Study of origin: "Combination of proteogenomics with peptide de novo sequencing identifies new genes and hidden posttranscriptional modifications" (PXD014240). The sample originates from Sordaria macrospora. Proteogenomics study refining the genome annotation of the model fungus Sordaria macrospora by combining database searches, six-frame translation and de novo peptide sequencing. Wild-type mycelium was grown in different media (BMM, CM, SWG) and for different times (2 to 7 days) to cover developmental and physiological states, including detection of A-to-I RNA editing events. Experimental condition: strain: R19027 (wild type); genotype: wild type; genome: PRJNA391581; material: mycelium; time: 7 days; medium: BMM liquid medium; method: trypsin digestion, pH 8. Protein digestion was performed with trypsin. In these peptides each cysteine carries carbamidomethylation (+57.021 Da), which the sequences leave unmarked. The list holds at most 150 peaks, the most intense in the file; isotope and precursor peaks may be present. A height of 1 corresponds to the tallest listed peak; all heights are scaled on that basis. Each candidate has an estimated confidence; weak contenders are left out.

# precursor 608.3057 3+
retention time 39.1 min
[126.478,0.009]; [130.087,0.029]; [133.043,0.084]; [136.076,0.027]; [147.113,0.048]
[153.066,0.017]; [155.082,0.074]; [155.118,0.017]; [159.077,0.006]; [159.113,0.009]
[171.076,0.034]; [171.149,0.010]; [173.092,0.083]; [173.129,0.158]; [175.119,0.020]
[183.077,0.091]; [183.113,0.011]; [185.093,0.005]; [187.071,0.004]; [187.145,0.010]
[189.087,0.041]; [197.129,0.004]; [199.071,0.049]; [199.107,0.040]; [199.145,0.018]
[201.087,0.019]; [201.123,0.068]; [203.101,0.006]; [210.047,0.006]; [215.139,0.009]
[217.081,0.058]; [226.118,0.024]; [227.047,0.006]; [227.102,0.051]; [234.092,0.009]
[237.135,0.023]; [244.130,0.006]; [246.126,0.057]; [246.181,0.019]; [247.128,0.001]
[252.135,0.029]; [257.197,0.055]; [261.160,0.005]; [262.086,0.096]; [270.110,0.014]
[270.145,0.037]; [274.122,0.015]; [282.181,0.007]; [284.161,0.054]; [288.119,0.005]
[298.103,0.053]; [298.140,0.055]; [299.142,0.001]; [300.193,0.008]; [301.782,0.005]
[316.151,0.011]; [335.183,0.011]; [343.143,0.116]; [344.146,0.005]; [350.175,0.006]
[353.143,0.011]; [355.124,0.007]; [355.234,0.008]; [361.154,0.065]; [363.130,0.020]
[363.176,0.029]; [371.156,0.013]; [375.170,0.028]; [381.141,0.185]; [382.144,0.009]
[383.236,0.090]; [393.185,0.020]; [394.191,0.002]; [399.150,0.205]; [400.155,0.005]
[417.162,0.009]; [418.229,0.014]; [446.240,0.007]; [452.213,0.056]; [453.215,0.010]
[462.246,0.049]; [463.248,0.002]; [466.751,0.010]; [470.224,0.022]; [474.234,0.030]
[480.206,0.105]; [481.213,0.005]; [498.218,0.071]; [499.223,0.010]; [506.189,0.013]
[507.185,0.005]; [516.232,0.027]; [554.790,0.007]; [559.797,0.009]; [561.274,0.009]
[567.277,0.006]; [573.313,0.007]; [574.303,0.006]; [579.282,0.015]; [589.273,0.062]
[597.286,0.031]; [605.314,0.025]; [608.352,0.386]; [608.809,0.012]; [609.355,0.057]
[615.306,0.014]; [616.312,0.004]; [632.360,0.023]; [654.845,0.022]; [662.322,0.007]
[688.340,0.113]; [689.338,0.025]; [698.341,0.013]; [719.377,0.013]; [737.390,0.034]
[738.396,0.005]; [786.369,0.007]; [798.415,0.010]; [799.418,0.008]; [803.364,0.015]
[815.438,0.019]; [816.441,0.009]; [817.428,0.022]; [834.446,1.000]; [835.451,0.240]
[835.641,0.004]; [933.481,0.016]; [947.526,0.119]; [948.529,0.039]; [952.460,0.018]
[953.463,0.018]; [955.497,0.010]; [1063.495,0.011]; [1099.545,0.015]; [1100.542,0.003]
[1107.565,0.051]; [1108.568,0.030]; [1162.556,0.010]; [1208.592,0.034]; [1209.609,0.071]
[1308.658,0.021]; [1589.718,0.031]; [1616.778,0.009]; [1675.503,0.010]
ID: EADTVVTCLPEPQHVK - 0.99
Modified residues: only the fixed ones
Molecular formula: C78H127N21O27S
Theoretical neutral mass: 1821.8931 Da
Mass error: +1.2 ppm
Protein match: 3-hydroxyisobutyrate dehydrogenase (SMACR_04681, A0A8S8ZUH6)
Neutral mass: 1821.895 Da
What each peak is: y7+ 834.446, y7+ M+1 835.451, b4-H2O+ 399.150, internal TV-CO 173.129, y8+ 947.526, internal VTC-H2O 343.143, internal PEPQHV 688.340, internal TC 262.086, b2-H2O+ 183.077, y3+ 383.236, imm. C(cam) 133.043, a2+ 173.092, b5-H2O+ 498.218, internal TV 201.123, internal VTC 361.154, internal PEPQH 589.273, internal DT 217.081, internal CL-CO 246.126, internal PEPQ 452.213, internal DTV-H2O 298.140, b3-H2O+ 298.103, internal PE 227.102, y9+ 1107.565, internal DT-H2O 199.071, internal PQHV 462.246, y1+ 147.113, internal DT-CO 189.087, internal PE-CO 199.107, y8+ M+1 948.529, y6+ 737.390, y10+ 1208.592, b6-H2O+ 597.286, y9+ M+1 1108.568, y1-NH3+ 130.087, internal PQH 363.176, internal TCL 375.170, b5+ 516.232, internal PEPQHV M+1 689.338, internal PQ 226.118, internal HV 237.135, y7-NH3+ 817.428, y2+ 246.181, b2+ 201.087, internal VV 199.145, internal CL 274.122, b6+ 615.306, b7-H2O+ 698.341, y6-H2O+ 719.377, internal DTV 316.151, internal TV-H2O 183.113, b5-H2O+ M+1 499.223, internal PEPQ M+1 453.215, internal VV-CO 171.149, internal TC-CO 234.092, b4+ 417.162, internal TVV 300.193, internal TVV-H2O 282.181, internal AD-CO 159.077, b4-H2O+ M+1 400.155, internal VTC-H2O M+1 344.146, a3+ 288.119, y6+ M+1 738.396, internal AD 187.071, b6+ M+1 616.312, internal PQHV M+1 463.248, internal CL-CO M+1 247.128, internal DTV-H2O M+1 299.142